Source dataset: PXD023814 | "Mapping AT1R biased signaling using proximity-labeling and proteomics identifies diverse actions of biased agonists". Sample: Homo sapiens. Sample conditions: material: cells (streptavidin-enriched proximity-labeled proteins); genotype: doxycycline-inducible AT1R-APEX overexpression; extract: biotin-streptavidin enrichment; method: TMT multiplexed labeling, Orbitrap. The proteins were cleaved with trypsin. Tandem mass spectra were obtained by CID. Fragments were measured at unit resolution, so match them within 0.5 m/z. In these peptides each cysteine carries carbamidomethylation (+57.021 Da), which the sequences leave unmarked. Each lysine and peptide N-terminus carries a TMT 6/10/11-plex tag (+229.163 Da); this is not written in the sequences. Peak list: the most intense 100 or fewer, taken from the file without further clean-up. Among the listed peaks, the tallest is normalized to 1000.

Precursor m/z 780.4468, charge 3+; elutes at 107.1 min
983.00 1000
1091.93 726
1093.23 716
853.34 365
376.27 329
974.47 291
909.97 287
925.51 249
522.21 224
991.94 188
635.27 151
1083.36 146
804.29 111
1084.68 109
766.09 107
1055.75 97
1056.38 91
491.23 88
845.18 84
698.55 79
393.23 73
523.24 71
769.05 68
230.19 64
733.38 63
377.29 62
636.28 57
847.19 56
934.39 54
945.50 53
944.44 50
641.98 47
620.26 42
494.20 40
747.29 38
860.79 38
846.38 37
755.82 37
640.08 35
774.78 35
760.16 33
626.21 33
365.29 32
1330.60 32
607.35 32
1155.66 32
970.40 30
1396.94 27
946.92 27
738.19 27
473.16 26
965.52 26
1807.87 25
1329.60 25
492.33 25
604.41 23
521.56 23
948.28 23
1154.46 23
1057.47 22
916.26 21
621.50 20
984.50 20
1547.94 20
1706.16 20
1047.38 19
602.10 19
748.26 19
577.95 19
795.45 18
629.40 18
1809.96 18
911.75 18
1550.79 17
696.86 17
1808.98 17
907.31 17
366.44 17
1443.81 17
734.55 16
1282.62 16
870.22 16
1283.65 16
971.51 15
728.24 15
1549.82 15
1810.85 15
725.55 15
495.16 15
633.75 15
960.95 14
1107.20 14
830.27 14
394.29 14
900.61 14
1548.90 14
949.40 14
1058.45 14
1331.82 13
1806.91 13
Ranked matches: unidentified